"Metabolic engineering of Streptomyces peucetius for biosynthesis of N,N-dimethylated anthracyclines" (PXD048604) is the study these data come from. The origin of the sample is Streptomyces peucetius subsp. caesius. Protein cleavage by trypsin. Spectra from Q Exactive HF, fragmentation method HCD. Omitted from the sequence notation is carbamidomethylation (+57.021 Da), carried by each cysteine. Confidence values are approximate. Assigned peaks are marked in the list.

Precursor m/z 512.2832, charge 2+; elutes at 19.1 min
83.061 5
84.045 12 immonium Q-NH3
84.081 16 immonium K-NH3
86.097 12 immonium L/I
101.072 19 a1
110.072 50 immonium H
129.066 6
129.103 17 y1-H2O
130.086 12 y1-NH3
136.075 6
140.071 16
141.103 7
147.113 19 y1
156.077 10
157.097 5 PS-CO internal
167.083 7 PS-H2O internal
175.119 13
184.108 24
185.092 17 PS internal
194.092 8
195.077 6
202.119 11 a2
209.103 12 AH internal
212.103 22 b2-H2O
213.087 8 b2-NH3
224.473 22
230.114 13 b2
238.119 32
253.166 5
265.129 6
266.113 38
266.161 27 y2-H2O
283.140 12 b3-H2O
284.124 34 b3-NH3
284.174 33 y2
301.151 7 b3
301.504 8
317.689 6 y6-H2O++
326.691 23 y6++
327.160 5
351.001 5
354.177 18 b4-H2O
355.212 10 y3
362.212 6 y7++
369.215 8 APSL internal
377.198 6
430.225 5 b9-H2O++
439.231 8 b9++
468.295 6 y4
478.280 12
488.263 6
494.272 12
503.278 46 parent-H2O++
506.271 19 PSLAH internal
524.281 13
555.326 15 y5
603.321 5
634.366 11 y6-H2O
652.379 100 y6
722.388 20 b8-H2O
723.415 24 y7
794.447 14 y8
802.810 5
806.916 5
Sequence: QTAAPSLAHK
Match probability: 0.99
Competing matches: -
Modified residues: none | Explained intensity: 71% | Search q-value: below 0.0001 | Organism: Streptomyces peucetius | Precursor neutral mass: 1022.552 Da | Order taken from the database: Q1-T2